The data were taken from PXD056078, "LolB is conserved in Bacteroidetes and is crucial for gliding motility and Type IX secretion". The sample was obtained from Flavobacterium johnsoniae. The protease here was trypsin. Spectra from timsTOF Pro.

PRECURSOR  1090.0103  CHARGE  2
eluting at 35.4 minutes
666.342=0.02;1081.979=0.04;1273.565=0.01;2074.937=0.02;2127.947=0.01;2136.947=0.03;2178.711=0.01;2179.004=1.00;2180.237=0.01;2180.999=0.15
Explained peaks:
- 666.342: y6+
- 2179.004: prec+
Best hit: TDADGNVISTTTTDVPTSFSK, carrying a sodium ion in place of a proton (+21.982 Da) at an undetermined site, weak